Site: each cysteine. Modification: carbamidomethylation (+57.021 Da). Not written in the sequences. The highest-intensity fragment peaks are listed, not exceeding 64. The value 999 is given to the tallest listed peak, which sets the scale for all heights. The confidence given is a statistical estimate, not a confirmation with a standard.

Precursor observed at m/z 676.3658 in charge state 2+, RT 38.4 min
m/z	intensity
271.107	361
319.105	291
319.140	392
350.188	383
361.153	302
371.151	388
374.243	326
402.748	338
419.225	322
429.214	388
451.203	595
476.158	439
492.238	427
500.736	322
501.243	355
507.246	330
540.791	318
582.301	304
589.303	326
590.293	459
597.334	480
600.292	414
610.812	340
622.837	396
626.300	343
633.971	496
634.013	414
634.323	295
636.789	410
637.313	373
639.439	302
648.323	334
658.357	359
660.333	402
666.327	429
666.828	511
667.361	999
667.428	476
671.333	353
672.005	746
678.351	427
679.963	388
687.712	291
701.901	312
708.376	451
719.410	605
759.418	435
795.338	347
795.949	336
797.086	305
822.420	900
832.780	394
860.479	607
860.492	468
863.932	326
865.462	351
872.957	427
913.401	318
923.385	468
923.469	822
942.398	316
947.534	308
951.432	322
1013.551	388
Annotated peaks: {"y_9": 860.479, "y_10 +S": 947.534, "b_5": 492.238, "b_7 +AA": 634.323, "y_12-H2O++": 582.301, "y_13-H2O++": 610.812, "precursor-H2O++": 667.361}
Hits:
* IGSFSAASNVTGIK [0.60]
Precursor neutral mass: 1350.717 Da

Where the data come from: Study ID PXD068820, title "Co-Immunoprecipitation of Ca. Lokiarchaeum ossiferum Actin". The sample was obtained from Candidatus Lokiarchaeum ossiferum. Conditions of this sample: material: formaldehyde-crosslinked cell lysate; treatment: anti-Lokiactin antibody pull-down; extract: immunoprecipitation, on-bead digest. Digestion: trypsin. The instrument was timsTOF HT.